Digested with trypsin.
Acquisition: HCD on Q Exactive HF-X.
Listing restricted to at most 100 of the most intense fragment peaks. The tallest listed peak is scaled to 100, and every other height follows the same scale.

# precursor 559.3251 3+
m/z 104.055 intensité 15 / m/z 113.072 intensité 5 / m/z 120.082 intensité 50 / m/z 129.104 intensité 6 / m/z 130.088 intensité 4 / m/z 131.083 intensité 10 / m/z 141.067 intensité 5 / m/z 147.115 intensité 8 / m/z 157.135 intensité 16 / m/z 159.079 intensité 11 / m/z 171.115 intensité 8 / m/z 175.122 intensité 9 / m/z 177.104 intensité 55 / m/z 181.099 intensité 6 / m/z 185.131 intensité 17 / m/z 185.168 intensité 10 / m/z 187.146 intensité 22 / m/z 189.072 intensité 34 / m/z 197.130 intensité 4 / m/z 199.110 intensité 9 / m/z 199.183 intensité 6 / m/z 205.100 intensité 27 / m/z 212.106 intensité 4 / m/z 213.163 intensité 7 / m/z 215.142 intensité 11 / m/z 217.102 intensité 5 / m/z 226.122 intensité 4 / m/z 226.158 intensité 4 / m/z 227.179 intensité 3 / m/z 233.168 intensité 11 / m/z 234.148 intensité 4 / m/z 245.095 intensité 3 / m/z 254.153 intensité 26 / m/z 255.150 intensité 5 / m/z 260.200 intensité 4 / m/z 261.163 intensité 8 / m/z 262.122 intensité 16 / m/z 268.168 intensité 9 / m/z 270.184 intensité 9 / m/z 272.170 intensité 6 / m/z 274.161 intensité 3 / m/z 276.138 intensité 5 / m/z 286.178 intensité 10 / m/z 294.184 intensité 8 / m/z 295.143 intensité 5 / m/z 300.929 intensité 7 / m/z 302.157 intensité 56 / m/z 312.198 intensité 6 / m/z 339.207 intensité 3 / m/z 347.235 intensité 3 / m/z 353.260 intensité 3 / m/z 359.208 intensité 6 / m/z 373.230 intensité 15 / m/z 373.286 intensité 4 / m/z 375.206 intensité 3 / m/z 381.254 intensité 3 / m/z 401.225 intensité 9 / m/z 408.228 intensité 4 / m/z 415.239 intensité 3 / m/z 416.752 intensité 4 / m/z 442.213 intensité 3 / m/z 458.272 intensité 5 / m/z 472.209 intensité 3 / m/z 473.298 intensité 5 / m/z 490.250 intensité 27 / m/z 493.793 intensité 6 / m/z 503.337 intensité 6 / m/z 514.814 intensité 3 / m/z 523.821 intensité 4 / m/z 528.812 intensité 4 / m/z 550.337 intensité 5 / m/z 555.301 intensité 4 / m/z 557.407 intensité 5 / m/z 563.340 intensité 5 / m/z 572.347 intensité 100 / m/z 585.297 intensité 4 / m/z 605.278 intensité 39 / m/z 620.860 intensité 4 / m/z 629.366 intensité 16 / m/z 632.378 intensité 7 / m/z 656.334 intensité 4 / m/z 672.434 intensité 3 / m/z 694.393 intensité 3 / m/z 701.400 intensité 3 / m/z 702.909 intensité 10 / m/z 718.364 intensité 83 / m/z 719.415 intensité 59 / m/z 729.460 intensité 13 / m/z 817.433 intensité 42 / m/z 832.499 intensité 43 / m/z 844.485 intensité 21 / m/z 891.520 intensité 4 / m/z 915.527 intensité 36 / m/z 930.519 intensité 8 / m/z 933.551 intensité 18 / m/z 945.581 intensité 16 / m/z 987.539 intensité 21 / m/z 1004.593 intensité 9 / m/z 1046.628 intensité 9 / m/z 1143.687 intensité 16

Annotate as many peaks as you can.
- 175.12: y1
- 503.34: y4
- 632.38: y5
- 719.42: y6
- 832.50: y7
- 416.75: y7^2
- 945.58: y8
- 473.30: y8^2
- 1046.63: y9
- 523.82: y9^2
- 1143.69: y10
- 572.35: y10^2
- 629.37: y11^2
- 702.91: y12^2
- 159.08: b2
- 701.40: y6-H2O
- 514.81: y9-H2O^2
- 563.34: y10-H2O^2
- 620.86: y11-NH3^2
- 694.39: y12-NH3^2
- 141.07: b2-H2O
- 254.15: b3-H2O
- 401.23: b4-H2O
- 131.08: a2
- 375.21: internal-IFN
- 120.08: imm(F)

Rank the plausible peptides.
GTIFNPTIISESIKR
Chance of being right: 99%
Likely interfering peptide: MGLVLDMSPR (2+, m/z 559.80): b2 189.07, b3 302.16, y3 359.21, y4 490.25, y5 605.28, y6 718.36, y7 817.43, y8 930.52, y9 987.54